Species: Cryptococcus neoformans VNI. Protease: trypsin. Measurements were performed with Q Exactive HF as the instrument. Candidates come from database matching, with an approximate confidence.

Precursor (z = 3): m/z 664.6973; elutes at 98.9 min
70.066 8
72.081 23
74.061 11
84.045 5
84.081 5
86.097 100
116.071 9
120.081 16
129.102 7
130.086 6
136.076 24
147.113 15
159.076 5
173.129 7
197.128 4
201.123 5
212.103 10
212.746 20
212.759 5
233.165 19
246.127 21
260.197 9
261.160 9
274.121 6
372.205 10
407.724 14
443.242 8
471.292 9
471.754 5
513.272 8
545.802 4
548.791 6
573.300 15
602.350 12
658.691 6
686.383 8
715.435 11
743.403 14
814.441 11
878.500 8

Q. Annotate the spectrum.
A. Imm-L/I at 86.097, Imm-Y at 136.076, Imm-V at 72.081, y1 at 147.113, b5 at 573.300, b8++ at 407.724, b7 at 743.403, y5 at 602.350, y1++ at 74.061, y6 at 715.435, b8 at 814.441, b7++ at 372.205, y2 at 260.197, b11-H2O++ at 513.272, y7 at 878.500, b9++ at 443.242, b6 at 686.383, y1-H2O at 129.102, internal TV-CO at 173.129, y1-NH3 at 130.086, b12-H2O++ at 548.791, precursor-H2O+++ at 658.691, internal TV at 201.123, Imm-E-H2O at 84.045, Imm-K-NH3 at 84.081, b10++ at 471.754, internal GT at 159.076

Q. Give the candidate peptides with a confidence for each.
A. RSETVLGAAGTAYLNEVLK
Certainty: confident

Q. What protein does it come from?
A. Presequence protease, mitochondrial (CNAG_01339, J9VMX9), residues 966 to 984.